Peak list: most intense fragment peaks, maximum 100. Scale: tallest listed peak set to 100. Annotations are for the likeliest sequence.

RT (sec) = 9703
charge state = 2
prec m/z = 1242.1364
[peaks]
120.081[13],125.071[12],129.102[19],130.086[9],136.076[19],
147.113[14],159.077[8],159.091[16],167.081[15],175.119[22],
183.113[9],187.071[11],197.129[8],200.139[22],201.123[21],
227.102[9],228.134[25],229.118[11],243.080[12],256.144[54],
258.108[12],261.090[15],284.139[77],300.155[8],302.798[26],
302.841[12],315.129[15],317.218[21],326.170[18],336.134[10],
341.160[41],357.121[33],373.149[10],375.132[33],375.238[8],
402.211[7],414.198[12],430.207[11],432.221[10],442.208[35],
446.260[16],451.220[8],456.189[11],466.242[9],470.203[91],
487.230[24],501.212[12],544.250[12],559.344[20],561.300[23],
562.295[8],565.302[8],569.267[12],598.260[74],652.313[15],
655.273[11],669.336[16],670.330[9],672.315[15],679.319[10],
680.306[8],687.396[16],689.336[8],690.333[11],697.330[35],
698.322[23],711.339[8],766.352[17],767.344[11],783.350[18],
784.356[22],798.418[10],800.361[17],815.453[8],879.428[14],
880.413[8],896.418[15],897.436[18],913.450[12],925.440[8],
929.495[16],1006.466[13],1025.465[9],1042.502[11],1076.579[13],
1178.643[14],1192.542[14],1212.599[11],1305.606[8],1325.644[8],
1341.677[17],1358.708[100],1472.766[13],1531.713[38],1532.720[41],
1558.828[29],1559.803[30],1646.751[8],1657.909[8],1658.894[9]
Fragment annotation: 120.081 (F immonium); 129.102 (y1-18); 130.086 (y1-17); 147.113 (y1); 159.091 (W immonium); 201.123 (a2); 229.118 (b2); 300.155 (internal LEG); 315.129 (internal GEQ); 317.218 (y3); 326.170 (b3); 341.160 (internal PWG); 373.149 (internal WGE); 414.198 (internal GEQV); 430.207 (internal PANF); 446.260 (y4); 470.203 (internal PWGE); 501.212 (internal WGEQ); 544.250 (internal PANFN); 559.344 (y5); 569.267 (b5); 598.260 (internal PWGEQ); 680.306 (b6-18); 687.396 (y6); 697.330 (internal PWGEQV); 698.322 (b6); 815.453 (y7); 925.440 (b8); 929.495 (y8); 1076.579 (y9); 1341.677 (y12-17); 1358.708 (y12); 1558.828 (y14); 1657.909 (y15)
Suggested sequence: DLPWGEQVSLPANFNQQLEGIK
Confidence in the match: confident, 99%
Calculated monoisotopic mass: 2482.2492 Da
Protein match: Lipoprotein (PMI1172, B4EVV9)
Stretches of unproven order: D1-L2, W4-G5, S9-L10, P11-N13, G20-I21
Probable co-eluting peptide: EMNIADYDPELWNAMEGEVTR, charge 2, m/z 1242.05; its peaks: 175.119 (y1); 261.090 (b2); 375.132 (b3); 561.300 (y5); 1006.466 (y9); 1192.542 (y10); 1531.713 (y13); 1646.751 (y14)

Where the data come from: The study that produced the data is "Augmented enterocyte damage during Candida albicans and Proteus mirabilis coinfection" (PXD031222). Species listed for the study: Candida albicans and Proteus mirabilis HI4320. Conditions of this sample: strain: HI4320; medium: KBM cell culture medium; treatment: none (unconditioned medium); time: 5 h. The peptides result from digestion with trypsin. Analysis was carried out on Q Exactive HF.